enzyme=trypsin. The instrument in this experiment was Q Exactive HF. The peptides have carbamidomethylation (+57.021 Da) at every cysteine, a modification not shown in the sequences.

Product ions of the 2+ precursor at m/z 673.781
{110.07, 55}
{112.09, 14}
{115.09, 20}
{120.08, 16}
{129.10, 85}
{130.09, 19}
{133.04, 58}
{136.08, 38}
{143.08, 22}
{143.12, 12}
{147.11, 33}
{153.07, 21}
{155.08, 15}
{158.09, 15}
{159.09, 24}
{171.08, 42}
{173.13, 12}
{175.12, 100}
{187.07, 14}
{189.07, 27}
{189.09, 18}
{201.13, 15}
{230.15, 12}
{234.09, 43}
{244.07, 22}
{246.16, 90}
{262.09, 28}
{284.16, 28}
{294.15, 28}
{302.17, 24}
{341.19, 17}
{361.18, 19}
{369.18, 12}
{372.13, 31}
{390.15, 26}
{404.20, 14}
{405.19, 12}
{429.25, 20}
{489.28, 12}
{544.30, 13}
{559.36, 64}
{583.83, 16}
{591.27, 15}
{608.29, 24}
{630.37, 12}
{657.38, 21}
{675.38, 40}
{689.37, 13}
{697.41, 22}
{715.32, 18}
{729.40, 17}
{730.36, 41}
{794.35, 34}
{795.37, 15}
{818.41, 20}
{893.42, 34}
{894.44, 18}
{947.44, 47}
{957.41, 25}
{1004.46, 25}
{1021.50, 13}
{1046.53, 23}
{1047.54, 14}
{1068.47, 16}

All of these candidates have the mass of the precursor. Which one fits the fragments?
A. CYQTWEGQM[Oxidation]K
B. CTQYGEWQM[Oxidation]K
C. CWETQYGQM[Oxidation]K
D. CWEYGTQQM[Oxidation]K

Choose B, CTQYGEWQM[Oxidation]K. b and y ions that find a matching peak: 3 for A, 7 for B, 2 for C and 2 for D.

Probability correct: 0.99
Assigned peaks:
* 147.11 = y1
* 294.15 = y2
* 608.29 = y4
* 794.35 = y6
* 957.41 = y7
* 262.09 = b2
* 390.15 = b3
* 129.10 = y1-H2O
* 130.09 = y1-NH3
* 230.15 = y2-CH4SO
* 404.20 = y3-H2O
* 893.42 = y7-CH4SO
* 244.07 = b2-H2O
* 372.13 = b3-H2O
* 133.04 = a1
* 234.09 = a2
* 136.08 = Imm-Y
* 159.09 = Imm-W